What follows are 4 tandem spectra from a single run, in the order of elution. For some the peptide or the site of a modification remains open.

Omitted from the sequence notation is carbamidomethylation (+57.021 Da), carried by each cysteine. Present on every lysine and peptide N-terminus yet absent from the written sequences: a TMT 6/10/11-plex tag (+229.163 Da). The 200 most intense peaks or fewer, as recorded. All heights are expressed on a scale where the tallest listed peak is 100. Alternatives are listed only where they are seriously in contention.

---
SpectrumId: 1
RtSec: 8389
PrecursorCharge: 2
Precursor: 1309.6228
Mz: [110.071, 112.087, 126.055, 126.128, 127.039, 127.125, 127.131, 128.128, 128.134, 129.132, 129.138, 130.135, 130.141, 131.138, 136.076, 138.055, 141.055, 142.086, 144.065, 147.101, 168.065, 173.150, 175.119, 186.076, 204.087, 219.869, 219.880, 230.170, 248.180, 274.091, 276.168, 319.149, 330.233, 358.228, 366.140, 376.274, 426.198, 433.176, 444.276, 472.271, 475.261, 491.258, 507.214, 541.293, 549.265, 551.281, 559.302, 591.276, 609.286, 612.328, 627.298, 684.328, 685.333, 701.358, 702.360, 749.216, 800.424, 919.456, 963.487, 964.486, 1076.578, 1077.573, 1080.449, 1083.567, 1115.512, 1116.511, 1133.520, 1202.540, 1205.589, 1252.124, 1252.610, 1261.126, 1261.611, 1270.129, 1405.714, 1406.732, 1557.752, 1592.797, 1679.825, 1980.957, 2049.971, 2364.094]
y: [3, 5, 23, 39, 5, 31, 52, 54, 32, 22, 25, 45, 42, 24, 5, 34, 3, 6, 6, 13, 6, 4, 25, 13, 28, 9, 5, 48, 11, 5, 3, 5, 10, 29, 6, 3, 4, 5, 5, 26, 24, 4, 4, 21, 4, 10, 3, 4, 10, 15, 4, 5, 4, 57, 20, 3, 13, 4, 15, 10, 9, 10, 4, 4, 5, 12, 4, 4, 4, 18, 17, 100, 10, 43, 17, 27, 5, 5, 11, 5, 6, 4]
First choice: QNS[Phospho]ATESADSIEIYVPEAQTR - 50% or QNSAT[Phospho]ESADSIEIYVPEAQTR - 35% or QNSATES[Phospho]ADSIEIYVPEAQTR - 10%
The doubt is over which residue is modified.
Neutral mass: 2617.231 Da
Ion assignments (first sequence): 112.087 imm. R-NH3, 126.128 reporter, 127.125 reporter, 127.131 reporter, 128.128 reporter, 128.134 reporter, 129.132 reporter, 129.138 reporter, 130.135 reporter, 130.141 reporter, 131.138 reporter, 136.076 imm. Y, 175.119 y(1), 230.170 cleaved tag, 276.168 y(2), 330.233 a(1), 358.228 b(1), 426.198 int. PEAQ, 444.276 a(2), 472.271 b(2), 475.261 y(4), 541.293 b(3)-H3PO4, 612.328 b(4)-H3PO4, 684.328 y(6)-NH3, 685.333 y(6)-NH3 isotope, 701.358 y(6), 702.360 y(6) isotope, 800.424 y(7), 963.487 y(8), 964.486 y(8) isotope, 1076.578 y(9), 1077.573 y(9) isotope, 1080.449 b(8)-H2O, 1115.512 b(9)-H3PO4, 1202.540 b(10)-H3PO4, 1557.752 b(13)-H3PO4

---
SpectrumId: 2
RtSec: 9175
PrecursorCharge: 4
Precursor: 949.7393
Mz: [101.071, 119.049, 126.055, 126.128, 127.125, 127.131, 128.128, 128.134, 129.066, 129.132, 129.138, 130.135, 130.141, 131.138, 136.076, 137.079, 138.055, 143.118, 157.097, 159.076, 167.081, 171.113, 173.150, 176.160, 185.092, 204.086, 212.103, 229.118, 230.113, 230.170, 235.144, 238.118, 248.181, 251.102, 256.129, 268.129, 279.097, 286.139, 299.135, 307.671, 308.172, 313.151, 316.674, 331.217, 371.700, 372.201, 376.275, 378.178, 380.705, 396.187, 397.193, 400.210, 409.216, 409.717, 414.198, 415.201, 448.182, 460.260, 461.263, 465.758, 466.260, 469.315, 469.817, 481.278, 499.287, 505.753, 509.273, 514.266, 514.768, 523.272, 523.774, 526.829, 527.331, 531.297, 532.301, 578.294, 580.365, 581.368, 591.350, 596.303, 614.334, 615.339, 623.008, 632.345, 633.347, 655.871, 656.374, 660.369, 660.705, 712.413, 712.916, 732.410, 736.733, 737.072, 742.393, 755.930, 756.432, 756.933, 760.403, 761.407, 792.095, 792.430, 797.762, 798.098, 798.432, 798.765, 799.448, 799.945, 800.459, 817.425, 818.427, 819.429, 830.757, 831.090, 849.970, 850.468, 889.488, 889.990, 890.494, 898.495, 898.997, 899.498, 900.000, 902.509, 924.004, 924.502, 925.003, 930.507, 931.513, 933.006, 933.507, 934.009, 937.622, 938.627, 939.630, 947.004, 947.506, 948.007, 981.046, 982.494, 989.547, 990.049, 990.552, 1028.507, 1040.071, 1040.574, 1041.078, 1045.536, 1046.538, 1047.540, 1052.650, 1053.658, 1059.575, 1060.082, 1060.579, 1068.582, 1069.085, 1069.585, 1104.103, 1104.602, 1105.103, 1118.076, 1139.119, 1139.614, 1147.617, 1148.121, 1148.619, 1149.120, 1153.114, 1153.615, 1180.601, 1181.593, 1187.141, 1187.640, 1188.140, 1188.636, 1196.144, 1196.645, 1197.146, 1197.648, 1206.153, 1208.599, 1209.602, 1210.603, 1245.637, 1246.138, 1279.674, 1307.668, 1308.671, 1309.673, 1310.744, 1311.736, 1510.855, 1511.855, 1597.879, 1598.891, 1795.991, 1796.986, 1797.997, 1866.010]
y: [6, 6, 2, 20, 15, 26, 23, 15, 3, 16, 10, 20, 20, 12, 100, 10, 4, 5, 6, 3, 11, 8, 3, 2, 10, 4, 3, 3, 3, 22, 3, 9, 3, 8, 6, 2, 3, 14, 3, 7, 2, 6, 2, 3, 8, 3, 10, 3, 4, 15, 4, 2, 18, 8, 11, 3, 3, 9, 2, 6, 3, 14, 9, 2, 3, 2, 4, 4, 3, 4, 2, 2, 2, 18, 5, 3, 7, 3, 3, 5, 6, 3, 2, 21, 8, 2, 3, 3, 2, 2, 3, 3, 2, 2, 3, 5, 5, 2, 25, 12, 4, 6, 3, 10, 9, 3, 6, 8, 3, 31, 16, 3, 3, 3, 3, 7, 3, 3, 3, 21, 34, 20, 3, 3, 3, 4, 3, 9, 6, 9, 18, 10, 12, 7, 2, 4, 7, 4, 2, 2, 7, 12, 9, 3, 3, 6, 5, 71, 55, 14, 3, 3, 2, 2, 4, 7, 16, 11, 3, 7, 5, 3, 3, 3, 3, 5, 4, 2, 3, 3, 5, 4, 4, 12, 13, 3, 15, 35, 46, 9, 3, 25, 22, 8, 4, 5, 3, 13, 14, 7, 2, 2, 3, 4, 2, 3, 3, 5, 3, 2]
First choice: TEATQGLDYVPSAGTIS[Phospho]PTSSLEEDKGFK - 99%
Elemental formula: C155[13C]12H267N35[15N]3O59P
Neutral mass: 3794.928 Da
Order not shown by the fragments: P11-S17, G27-F28
Ion assignments: 101.071 imm. Q, 126.128 reporter, 127.125 reporter, 127.131 reporter, 128.128 reporter, 128.134 reporter, 129.066 int. AG, 129.132 reporter, 129.138 reporter, 130.135 reporter, 130.141 reporter, 131.138 reporter, 136.076 imm. Y, 137.079 imm. Y isotope, 143.118 int. GL-CO, 157.097 int. PS-CO, 159.076 int. SA, 167.081 int. PS-H2O, 171.113 int. GL, 185.092 int. PS, 212.103 int. TQ-H2O, 229.118 int. LD, 230.113 int. TQ, 230.170 cleaved tag, 238.118 int. PSA-H2O, 251.102 int. DY-CO, 256.129 int. PSA, 279.097 int. DY, 286.139 int. GLD, 313.151 int. PSAG, 331.217 b(1), 376.275 y(1), 414.198 int. QGLD, 415.201 int. QGLD isotope, 460.260 b(2), 461.263 b(2) isotope, 469.315 y(4)++, 469.817 y(4)++ isotope, 526.829 y(5)++, 527.331 y(5)++ isotope, 531.297 b(3), 532.301 b(3) isotope, 580.365 y(3), 581.368 y(3) isotope, 591.350 y(6)++, 614.334 b(4)-H2O, 615.339 b(4)-H2O isotope, 632.345 b(4), 633.347 b(4) isotope, 655.871 y(7)++, 656.374 y(7)++ isotope, 712.413 y(8)++, 712.916 y(8)++ isotope, 732.410 a(5), 742.393 b(5)-H2O, 755.930 y(9)++, 756.432 y(9)++ isotope, 756.933 y(9)++ 2nd isotope, 760.403 b(5), 761.407 b(5) isotope, 799.448 y(10)++, 799.945 y(10)++ isotope, 817.425 b(6), 818.427 b(6) isotope, 819.429 b(6) 2nd isotope, 849.970 y(11)++, 889.488 y(12)-H2O++, 889.990 y(12)-H2O++ isotope, 890.494 y(12)-H2O++ 2nd isotope, 898.495 y(12)++, 898.997 y(12)++ isotope, 899.498 y(12)++ 2nd isotope, 900.000 y(12)++ 3rd isotope, 902.509 a(7), 930.507 b(7), 931.513 b(7) isotope, 933.006 y(13)-H3PO4++, 933.507 y(13)-H3PO4++ isotope, 934.009 y(13)-H3PO4++ 2nd isotope, 937.622 y(4), 938.627 y(4) isotope, 939.630 y(4) 2nd isotope, 989.547 y(14)-H3PO4++, 990.049 y(14)-H3PO4++ isotope, 990.552 y(14)-H3PO4++ 2nd isotope, 1028.507 b(8)-NH3, 1040.071 y(15)-H3PO4++, 1040.574 y(15)-H3PO4++ isotope, 1041.078 y(15)-H3PO4++ 2nd isotope, 1045.536 b(8), 1046.538 b(8) isotope, 1047.540 b(8) 2nd isotope, 1052.650 y(5), 1053.658 y(5) isotope, 1068.582 y(16)-H3PO4++, 1069.085 y(16)-H3PO4++ isotope, 1069.585 y(16)-H3PO4++ 2nd isotope, 1104.103 y(17)-H3PO4++, 1104.602 y(17)-H3PO4++ isotope, 1105.103 y(17)-H3PO4++ 2nd isotope, 1147.617 y(18)-H3PO4++, 1148.121 y(18)-H3PO4++ isotope, 1148.619 y(18)-H3PO4++ 2nd isotope, 1149.120 y(18)-H3PO4++ 3rd isotope, 1180.601 a(9), 1196.144 y(19)-H3PO4++, 1196.645 y(19)-H3PO4++ isotope, 1197.146 y(19)-H3PO4++ 2nd isotope, 1197.648 y(19)-H3PO4++ 3rd isotope, 1208.599 b(9), 1209.602 b(9) isotope, 1210.603 b(9) 2nd isotope, 1279.674 a(10), 1307.668 b(10), 1308.671 b(10) isotope, 1309.673 b(10) 2nd isotope, 1310.744 y(7), 1311.736 y(7) isotope, 1510.855 y(9), 1511.855 y(9) isotope, 1597.879 y(10), 1598.891 y(10) isotope, 1795.991 y(12), 1796.986 y(12) isotope, 1797.997 y(12) 2nd isotope

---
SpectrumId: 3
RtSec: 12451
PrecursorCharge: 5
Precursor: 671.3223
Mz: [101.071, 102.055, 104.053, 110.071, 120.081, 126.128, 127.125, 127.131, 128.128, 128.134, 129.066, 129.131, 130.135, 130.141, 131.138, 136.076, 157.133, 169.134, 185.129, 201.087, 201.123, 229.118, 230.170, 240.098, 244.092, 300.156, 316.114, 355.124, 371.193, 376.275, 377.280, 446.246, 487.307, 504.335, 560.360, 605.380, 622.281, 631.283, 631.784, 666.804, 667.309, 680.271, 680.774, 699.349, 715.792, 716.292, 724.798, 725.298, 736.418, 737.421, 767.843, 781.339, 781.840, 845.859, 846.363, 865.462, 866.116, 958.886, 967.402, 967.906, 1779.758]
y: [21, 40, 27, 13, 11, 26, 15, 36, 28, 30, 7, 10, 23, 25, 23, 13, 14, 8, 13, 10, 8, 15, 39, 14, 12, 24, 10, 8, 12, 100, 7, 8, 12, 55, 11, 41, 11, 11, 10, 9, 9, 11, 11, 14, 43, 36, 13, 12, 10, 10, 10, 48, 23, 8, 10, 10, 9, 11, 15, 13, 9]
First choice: SEPSS[Phospho]PDHGSSAIEQDLAALDAEMTQK - 60% or SEPS[Phospho]SPDHGSSAIEQDLAALDAEMTQK - 30% or anything else - 10%
The doubt is over which residue is modified.
Neutral mass: 3351.575 Da
Ion assignments (first sequence): 101.071 imm. Q, 102.055 imm. E, 104.053 imm. M, 110.071 imm. H, 126.128 reporter, 127.125 reporter, 127.131 reporter, 128.128 reporter, 128.134 reporter, 129.131 reporter, 130.135 reporter, 130.141 reporter, 131.138 reporter, 157.133 int. AI-CO, 185.129 int. AI, 201.087 int. AE, 201.123 int. DL-CO, 229.118 int. DL, 230.170 cleaved tag, 244.092 int. QD, 300.156 int. DLA, 316.114 int. DAE, 371.193 int. IEQ, 376.275 y(1), 377.280 y(1) isotope, 446.246 b(2), 487.307 y(2)-NH3, 504.335 y(2), 605.380 y(3), 680.271 b(11)-H2O++, 680.774 b(11)-H2O++ isotope, 699.349 b(5)-H3PO4, 715.792 b(12)-H2O++, 716.292 b(12)-H2O++ isotope, 724.798 b(12)++, 725.298 b(12)++ isotope, 736.418 y(4), 781.339 b(13)++, 781.840 b(13)++ isotope, 845.859 b(14)++, 846.363 b(14)++ isotope, 865.462 y(5), 958.886 b(16)-NH3++, 967.402 b(16)++, 967.906 b(16)++ isotope

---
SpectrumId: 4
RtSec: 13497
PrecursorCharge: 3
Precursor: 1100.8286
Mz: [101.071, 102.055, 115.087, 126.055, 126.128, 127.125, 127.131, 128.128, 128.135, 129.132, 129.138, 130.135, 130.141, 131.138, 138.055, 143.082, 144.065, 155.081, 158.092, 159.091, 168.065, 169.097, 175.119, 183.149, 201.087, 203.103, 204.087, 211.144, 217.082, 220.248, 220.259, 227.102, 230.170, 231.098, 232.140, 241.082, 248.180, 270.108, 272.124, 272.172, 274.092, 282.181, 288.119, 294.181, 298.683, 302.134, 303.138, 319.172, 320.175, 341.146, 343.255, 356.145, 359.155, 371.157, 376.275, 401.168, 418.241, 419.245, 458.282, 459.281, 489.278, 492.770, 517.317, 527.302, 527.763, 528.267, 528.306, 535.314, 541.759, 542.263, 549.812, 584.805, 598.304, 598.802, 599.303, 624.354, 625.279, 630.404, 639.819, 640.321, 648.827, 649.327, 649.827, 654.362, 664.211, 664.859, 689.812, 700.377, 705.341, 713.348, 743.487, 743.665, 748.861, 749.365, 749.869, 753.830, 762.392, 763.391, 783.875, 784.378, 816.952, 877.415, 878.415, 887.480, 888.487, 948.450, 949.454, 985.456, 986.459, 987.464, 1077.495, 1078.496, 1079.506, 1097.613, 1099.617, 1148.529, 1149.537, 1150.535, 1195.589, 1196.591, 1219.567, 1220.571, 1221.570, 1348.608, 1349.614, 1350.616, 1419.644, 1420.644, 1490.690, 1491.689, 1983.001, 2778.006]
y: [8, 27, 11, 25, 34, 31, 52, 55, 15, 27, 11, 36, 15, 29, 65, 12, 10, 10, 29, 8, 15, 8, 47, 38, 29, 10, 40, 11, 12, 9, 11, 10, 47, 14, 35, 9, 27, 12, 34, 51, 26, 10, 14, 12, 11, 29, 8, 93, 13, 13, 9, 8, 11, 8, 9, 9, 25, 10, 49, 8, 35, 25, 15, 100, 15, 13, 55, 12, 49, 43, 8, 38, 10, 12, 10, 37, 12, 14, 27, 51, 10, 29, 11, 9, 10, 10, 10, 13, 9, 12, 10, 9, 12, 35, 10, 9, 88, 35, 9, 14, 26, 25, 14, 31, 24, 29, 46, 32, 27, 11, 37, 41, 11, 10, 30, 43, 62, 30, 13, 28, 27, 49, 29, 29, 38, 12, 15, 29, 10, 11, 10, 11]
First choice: LDS[Phospho]PPPS[Phospho]PITEASEAAEAAEADSWAVSGR - 99%
Elemental formula: C132[13C]4H213N34[15N]O56P2
Neutral mass: 3299.464 Da
Order not shown by the fragments: P4-E14, S23-W24
Ion assignments: 102.055 imm. E, 126.128 reporter, 127.125 reporter, 127.131 reporter, 128.128 reporter, 128.135 reporter, 129.132 reporter, 129.138 reporter, 130.135 reporter, 130.141 reporter, 131.138 reporter, 158.092 y(1)-NH3, 159.091 imm. W, 175.119 y(1), 230.170 cleaved tag, 232.140 y(2), 270.108 int. EAS-H2O, 272.124 int. EAA, 288.119 int. EAS, 302.134 int. TEA, 303.138 int. TEA isotope, 319.172 y(3), 320.175 y(3) isotope, 343.255 b(1), 359.155 int. ASEA, 401.168 int. EAAE, 418.241 y(4), 419.245 y(4) isotope, 458.282 b(2), 459.281 b(2) isotope, 489.278 y(5), 527.302 b(3)-H3PO4, 528.306 b(3)-H3PO4 isotope, 599.303 int. PITEAS, 624.354 b(4)-H3PO4, 625.279 b(3), 762.392 y(7), 763.391 y(7) isotope, 877.415 y(8), 878.415 y(8) isotope, 948.450 y(9), 985.456 b(7)-H3PO4, 986.459 b(7)-H3PO4 isotope, 987.464 b(7)-H3PO4 2nd isotope, 1077.495 y(10), 1078.496 y(10) isotope, 1079.506 y(10) 2nd isotope, 1148.529 y(11), 1195.589 b(9)-H3PO4, 1219.567 y(12), 1348.608 y(13), 1349.614 y(13) isotope, 1350.616 y(13) 2nd isotope, 1419.644 y(14), 1490.690 y(15), 1491.689 y(15) isotope

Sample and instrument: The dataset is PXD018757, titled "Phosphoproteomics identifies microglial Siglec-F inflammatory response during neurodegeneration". Origin (species): Mus musculus. Urea lysis, trypsin digestion, TMT 6/10-plex labelling, pTyr IP plus IMAC, pSer/pThr motif IP, high-pH fractionation, Fe-NTA; nanoLC-MS/MS on Q Exactive Plus/HF-X Orbitrap, HCD. Experimental condition: method: TMT labelled, phosphopeptide enrichment, LC-MS/MS. The proteins had been digested by trypsin. Fragmentation used: HCD.